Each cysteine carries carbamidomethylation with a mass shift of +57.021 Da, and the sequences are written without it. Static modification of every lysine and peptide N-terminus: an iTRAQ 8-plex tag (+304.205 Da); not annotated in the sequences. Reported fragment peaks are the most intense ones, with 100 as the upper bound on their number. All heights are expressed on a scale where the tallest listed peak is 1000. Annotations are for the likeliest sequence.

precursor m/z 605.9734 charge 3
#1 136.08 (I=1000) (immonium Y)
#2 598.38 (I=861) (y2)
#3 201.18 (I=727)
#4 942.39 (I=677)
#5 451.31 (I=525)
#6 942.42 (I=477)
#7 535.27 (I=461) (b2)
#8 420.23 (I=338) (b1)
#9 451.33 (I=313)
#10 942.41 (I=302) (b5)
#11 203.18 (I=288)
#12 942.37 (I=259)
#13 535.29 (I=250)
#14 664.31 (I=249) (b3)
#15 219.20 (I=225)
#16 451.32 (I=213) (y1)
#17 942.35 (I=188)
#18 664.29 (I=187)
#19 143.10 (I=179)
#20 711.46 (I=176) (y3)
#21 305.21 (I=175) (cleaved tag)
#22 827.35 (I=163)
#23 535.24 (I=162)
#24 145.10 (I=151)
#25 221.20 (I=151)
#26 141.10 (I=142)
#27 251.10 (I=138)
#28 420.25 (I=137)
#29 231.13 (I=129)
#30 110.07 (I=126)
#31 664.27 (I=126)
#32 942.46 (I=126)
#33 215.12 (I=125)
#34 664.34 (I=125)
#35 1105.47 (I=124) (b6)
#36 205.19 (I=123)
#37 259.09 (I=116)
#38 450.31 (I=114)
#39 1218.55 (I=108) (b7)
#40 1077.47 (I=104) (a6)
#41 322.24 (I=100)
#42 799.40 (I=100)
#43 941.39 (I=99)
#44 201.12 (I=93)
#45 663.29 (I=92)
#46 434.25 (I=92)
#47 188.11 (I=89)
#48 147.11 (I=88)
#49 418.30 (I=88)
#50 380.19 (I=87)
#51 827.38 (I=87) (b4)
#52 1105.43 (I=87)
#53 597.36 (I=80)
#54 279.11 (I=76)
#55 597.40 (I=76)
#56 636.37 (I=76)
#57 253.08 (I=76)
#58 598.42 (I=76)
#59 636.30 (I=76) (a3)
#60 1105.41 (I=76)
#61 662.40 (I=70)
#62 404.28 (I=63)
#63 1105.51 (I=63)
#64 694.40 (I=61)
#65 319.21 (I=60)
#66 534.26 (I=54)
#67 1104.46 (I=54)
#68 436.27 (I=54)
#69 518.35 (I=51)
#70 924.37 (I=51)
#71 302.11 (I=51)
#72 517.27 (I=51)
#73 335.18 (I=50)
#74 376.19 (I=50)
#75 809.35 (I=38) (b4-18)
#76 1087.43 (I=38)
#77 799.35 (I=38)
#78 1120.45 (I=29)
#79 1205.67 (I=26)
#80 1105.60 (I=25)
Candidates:
1. DDEYDYLFK [0.99]
Elemental formula: C70[13C]14H122N16[15N]2O26
Monoisotopic mass: 1814.9188 Da
Cleavages seen: 8 of 8
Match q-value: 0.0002
Measured neutral mass: 1814.898 Da

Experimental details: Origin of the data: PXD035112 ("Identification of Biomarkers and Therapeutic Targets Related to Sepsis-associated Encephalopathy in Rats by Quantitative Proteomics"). Species: Rattus norvegicus. The sample: strain: Sprague-Dawley; material: whole brain tissue; time: 24 h after surgery; mixed groups: cecal ligation and puncture sepsis and sham surgery. The protease here was trypsin. The experiment used TripleTOF 5600 as its mass spectrometer.